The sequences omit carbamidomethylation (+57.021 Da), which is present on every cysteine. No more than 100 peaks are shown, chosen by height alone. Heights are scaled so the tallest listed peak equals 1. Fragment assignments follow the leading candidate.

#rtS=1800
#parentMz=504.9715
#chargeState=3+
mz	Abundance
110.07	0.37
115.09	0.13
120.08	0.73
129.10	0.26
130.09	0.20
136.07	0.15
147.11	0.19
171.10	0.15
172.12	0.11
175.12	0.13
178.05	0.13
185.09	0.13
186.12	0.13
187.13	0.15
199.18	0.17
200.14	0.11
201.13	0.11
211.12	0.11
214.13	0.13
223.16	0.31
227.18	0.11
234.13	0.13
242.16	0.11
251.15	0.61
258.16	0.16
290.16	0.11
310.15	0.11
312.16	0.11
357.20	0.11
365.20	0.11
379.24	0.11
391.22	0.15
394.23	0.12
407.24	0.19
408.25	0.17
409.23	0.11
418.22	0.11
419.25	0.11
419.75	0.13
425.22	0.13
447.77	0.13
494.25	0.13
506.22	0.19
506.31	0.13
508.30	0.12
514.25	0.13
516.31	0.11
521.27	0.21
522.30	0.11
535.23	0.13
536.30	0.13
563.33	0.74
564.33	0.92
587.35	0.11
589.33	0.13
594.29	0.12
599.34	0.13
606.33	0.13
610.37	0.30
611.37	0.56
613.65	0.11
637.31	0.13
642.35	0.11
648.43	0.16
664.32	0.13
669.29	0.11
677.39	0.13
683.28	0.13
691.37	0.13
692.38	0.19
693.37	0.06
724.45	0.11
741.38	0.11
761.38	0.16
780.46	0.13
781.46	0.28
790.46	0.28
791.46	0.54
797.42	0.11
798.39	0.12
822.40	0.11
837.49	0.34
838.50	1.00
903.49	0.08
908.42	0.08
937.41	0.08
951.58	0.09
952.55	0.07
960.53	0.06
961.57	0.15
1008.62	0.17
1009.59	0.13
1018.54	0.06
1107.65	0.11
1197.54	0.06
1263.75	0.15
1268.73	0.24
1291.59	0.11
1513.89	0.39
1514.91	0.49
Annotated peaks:
mz,ion
147.11,y1+
610.37,y6+
780.46,y8+
837.49,y9+
419.25,y9++
251.15,b2+
407.24,b4+
563.33,b6+
790.46,b9+
129.10,y1-H2O+
130.09,y1-NH3+
200.14,y4-NH3++
290.16,b3-H2O+
223.16,a2+
379.24,a4+
110.07,Imm-H
Peptide: HLGVVGLGGLGHVAVK
Estimated probability: 99%
Competing matches: n/a
Modifications: none
Elemental formula: C69H117N21O17
Calculated mass: 1511.8936 Da
Precursor mass error: -0.6 ppm
Share of listed intensity explained: 23%
Cleavages seen: 8 of 15
Order not fixed by the main ion series: H1-L2, G3-V4, V5-G6, G11-V15

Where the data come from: The specimen is from Cucumis melo var. momordica. The proteins were cleaved with trypsin. The instrument in this experiment was TripleTOF 5600.